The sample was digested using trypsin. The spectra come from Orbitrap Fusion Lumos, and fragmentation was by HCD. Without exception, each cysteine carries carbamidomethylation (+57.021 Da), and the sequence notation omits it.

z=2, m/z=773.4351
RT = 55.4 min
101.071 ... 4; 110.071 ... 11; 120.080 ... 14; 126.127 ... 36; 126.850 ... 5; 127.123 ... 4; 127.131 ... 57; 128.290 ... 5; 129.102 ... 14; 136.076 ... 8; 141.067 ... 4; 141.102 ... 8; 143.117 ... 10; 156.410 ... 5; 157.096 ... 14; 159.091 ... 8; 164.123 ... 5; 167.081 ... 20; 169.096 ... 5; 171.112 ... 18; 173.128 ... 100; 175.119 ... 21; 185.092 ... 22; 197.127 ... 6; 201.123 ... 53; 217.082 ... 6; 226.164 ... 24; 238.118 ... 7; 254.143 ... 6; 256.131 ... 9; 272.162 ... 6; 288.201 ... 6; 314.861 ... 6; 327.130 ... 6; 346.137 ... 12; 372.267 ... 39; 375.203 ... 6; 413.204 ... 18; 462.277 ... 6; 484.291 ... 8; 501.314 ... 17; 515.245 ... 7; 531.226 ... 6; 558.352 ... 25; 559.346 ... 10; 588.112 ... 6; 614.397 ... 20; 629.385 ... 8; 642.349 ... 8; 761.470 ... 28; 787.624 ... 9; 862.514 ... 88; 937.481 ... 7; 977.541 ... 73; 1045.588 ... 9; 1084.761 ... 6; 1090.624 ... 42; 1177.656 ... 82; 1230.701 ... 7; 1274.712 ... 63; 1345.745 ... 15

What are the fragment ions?
a2 = 173.128; y7 = 862.514; y10 = 1177.656; y8 = 977.541; y11 = 1274.712; b2 = 201.123; y9 = 1090.624; y6 = 761.470; internal PS = 185.092; y1 = 175.119; y5 = 614.397; internal PS-H2O = 167.081; internal PSLD = 413.204; internal VA = 171.112; y4 = 501.314; y12 = 1345.745; internal PS-CO = 157.096; imm(F) = 120.080; internal VA-CO = 143.117; internal APS = 256.131; y4-NH3 = 484.291; internal AP-CO = 141.102; internal APS-H2O = 238.118; internal FLN = 375.203; internal DT = 217.082; y2 = 288.201; b3 = 272.162; internal AP = 169.096

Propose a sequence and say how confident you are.
  TVAPSLDTFLNVIR (prob. 99%)

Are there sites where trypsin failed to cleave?
No, none.